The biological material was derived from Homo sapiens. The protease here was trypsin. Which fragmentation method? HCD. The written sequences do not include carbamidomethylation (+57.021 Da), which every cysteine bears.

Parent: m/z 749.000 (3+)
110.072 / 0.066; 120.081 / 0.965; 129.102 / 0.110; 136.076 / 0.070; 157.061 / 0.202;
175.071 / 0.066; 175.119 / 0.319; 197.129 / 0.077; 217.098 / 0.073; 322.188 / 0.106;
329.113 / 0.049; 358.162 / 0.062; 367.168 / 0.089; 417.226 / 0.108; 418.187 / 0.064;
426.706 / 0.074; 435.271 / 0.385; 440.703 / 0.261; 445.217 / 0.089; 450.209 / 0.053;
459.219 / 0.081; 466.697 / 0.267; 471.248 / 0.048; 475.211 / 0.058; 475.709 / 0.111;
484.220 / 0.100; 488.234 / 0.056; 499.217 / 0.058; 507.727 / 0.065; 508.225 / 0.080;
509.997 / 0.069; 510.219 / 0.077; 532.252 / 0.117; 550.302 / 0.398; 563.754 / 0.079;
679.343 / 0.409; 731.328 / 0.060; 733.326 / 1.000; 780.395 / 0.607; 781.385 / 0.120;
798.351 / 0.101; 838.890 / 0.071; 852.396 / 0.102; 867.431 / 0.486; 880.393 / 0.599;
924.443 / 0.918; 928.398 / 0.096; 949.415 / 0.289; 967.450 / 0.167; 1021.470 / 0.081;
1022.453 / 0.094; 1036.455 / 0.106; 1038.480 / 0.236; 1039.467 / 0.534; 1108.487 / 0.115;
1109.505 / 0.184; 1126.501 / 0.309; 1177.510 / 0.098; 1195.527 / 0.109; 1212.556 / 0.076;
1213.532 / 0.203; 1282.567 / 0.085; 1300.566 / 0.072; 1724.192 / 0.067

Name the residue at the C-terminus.
Arginine, symbol R.

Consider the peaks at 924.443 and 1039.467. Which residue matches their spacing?
Measured gap 115.024 versus residue mass 115.027: a match to asparagine (N) with deamidation.

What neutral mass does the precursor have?
From (m/z − 1.00728) × 3 we get 2243.978 Da.

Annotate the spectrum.
175.119: y1 +R
322.188: y2 +F
435.271: y3 +L
550.302: y4 +D
679.343: y5 +E
780.395: y6 +T
924.443: y8 +GS
1039.467: y9 +N[Deamidated]
1126.501: y10 +S
563.754: y10++
1213.532: y11 +S
1300.566: y12 +S
798.351: b7
1022.453: y9-NH3
1108.487: y10-H2O
1195.527: y11-H2O
1282.567: y12-H2O
928.398: b8-NH3
507.727: b9-H2O++
157.061: internal SS-H2O
175.071: internal SS
358.162: internal EDL
110.072: imm(H)
120.081: imm(F)
508.225: b9-H2O++ isotope

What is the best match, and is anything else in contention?
QLMHSSNFSSSN[Deamidated]GSTEDLFR
How sure: 0.99